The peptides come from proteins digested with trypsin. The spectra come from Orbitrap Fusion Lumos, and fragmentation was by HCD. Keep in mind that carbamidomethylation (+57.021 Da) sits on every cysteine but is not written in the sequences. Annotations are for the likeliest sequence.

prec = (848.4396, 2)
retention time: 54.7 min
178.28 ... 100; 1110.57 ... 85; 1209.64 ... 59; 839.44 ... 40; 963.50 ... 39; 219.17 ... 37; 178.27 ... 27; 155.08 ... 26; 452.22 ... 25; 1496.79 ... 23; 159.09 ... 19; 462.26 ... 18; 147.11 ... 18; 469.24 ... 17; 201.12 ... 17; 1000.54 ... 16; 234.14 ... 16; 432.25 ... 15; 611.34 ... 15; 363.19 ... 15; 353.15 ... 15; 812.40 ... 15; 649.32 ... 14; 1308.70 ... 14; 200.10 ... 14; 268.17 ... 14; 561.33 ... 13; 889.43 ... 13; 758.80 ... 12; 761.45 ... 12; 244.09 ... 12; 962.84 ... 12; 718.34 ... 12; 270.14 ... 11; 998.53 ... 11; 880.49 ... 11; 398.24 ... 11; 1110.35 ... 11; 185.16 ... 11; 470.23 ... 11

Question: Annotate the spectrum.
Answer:
y1 147.11
b2 200.10
int. TV 201.12
y3 363.19
y4 462.26
b5-H2O 469.24
b5-NH3 470.23
y5 561.33
y7 761.45
precursor-H2O(2+) 839.44
y9 963.50
y10 1110.57
y11 1209.64
y12 1308.70
y14 1496.79

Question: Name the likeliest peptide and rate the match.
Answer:
* QASTVVFSDTVVVSEK, high, 99%

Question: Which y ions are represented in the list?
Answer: y1, y3, y4, y5, y7, y9, y10, y11, y12 and y14.